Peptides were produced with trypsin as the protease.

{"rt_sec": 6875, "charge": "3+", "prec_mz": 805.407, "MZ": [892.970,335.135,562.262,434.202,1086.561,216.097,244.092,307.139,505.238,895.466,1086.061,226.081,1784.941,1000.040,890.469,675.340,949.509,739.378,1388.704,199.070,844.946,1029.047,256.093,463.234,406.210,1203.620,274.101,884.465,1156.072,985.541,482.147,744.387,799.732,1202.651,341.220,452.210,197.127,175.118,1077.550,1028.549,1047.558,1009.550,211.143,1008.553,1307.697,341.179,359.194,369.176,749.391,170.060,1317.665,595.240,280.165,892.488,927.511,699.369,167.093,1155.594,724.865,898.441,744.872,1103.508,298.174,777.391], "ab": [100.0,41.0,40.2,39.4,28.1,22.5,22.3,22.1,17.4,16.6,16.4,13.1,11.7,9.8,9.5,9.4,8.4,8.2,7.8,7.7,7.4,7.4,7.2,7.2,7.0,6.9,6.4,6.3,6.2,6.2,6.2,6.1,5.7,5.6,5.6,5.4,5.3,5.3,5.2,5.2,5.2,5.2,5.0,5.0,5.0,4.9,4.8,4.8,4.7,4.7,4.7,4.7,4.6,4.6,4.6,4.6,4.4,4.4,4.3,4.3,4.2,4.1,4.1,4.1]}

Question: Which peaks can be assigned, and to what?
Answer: 406.210 y3, 463.234 y4, 739.378 y6, 895.466 y8, 1008.553 y9, 1202.651 y10, 1317.665 y11, 1388.704 y12, 744.387 y13 2+, 1784.941 y16, 892.970 y16 2+, 949.509 y17 2+, 1000.040 y18 2+, 1028.549 y19 2+, 1086.061 y20 2+, 244.092 b2, 884.465 y16-NH3 2+, 1077.550 y20-NH3 2+, 226.081 b2-H2O, 216.097 a2, 799.732 prec-NH3 3+, 211.143 IP internal, 256.093 DGT-H2O internal, 274.101 DGT internal, 280.165 IPS-H2O internal, 298.174 IPS internal, 1009.550 y9 13C, 1029.047 y19 2+ 13C, 1086.561 y20 2+ 13C

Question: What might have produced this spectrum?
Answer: NEDGTIPSIVADH[Carbamidomethyl]IGVYLGC[Carbamidomethyl]VK
Conf.: 0.85